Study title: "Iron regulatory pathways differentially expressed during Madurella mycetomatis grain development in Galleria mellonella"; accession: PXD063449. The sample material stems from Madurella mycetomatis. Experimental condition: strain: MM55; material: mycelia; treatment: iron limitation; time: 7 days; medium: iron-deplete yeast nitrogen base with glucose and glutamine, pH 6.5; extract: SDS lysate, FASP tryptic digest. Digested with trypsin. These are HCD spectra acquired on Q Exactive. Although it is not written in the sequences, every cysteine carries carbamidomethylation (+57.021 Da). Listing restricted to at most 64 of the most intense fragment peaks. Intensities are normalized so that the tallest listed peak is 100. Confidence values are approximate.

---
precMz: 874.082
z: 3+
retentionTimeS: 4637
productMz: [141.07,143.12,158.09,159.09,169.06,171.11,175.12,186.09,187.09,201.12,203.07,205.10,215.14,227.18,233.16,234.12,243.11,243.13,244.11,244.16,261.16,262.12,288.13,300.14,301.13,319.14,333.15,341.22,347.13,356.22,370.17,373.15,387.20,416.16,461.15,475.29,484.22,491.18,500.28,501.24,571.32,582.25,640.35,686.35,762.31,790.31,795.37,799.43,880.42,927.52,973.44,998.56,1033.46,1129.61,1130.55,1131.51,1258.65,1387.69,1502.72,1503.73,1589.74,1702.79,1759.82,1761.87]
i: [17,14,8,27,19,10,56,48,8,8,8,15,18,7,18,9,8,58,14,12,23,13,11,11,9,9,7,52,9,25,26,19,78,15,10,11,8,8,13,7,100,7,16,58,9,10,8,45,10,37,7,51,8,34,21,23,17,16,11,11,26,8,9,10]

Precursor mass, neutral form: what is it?
2619.224 Da, where the mass equals 3 times (m/z − 1.00728).

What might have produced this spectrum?
ANFGLDGWGLSDEEMAKIDAIPDR, 0.99

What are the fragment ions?
ion	m/z
int GL-CO	143.12
a2	158.09
imm. W	159.09
b2-NH3	169.06
int GL	171.11
y1	175.12
b2	186.09
b2 M+1	187.09
int LS	201.12
int SD	203.07
int FG	205.10
int NF-CO	234.12
int GW	244.11
int NF	262.12
int GWG	301.13
b3	333.15
y3-NH3	370.17
b4-NH3	373.15
y3	387.20
int DGWG	416.16
int SDEE	461.15
y4	500.28
y5	571.32
y6	686.35
y14++	795.37
y7	799.43
y16++	880.42
y8	927.52
y9	998.56
y10	1129.61
y11	1258.65
y12	1387.69
y13	1502.72
y13 M+1	1503.73
y14	1589.74
Likely interfering peptide: LELFLPDDYPMAPPK (2+), giving b2 243.13, y2 244.16, y3 341.22, b3 356.22, y6 640.35, y9 1033.46